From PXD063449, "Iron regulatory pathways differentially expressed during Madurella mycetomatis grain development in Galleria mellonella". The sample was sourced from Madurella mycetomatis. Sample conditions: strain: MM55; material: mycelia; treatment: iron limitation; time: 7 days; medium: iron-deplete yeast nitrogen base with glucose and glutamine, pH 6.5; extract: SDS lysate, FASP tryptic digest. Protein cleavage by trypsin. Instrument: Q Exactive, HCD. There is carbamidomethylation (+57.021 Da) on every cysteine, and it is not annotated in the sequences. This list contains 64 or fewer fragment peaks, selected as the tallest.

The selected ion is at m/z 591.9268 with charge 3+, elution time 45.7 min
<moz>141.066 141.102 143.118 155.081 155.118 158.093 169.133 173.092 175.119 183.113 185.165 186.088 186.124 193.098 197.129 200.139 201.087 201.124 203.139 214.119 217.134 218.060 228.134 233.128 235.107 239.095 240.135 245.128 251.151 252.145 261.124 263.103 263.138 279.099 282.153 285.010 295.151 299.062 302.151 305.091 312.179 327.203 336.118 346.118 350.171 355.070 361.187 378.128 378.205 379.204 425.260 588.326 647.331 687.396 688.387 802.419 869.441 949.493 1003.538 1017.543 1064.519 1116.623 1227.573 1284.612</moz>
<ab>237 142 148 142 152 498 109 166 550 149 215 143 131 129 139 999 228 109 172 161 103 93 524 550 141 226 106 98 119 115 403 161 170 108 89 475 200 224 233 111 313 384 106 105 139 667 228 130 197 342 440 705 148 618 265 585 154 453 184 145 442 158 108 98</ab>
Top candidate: NACGSGYDFDVYLHR (near certain, 99%)
Modified residues: only the fixed ones | Formula: C77H108N22O25S | Intensity explained: 35% | Bond coverage: 12 of 14 | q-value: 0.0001 | Protein: NADH dehydrogenase [ubiquinone] flavoprotein 1, mitochondrial (MMYC01_208379, A0A175W2P9) | Measured neutral mass: 1772.759 Da | Stretches of unproven order: N1-A2, G4-S5
Annotated peaks: 158.09: a2, 175.12: y1, 186.09: b2, 295.15: y2-NH3, 305.09: int. CGS, 312.18: y2, 336.12: int. GYD, 346.12: b3, 378.13: int. DFD, 425.26: y3, 588.33: y4, 687.40: y5, 802.42: y6, 949.49: y7, 1064.52: y8, 1227.57: y9, 1284.61: y10